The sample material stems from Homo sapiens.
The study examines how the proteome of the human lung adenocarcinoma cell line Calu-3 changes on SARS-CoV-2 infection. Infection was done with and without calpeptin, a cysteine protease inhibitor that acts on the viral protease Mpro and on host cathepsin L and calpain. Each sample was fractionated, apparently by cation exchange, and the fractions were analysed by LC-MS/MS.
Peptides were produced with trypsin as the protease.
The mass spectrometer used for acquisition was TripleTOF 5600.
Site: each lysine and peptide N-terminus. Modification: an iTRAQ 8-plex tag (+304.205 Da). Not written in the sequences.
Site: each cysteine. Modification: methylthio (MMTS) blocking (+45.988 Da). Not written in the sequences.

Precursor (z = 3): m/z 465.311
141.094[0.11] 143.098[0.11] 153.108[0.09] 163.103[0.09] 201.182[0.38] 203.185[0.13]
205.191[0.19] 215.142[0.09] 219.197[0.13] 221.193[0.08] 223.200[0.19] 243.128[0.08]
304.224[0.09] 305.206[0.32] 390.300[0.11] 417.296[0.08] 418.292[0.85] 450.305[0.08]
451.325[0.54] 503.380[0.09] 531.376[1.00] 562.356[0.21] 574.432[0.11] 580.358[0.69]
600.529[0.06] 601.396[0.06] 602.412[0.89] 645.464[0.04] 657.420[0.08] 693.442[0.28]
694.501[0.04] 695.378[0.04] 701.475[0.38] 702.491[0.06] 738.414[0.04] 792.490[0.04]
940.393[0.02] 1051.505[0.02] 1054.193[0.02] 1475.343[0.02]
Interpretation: LIAVLEK (prob. 50%); alternatively LLAVLEK (prob. 50%)
The sequence fits with Ile and with Leu.
Annotated peaks, taking the likeliest candidate: [(390.300, "a1"), (418.292, "b1"), (451.325, "y1"), (503.380, "a2"), (531.376, "b2"), (562.356, "y2-H2O"), (574.432, "a3"), (580.358, "y2"), (602.412, "b3"), (693.442, "y3"), (701.475, "b4")]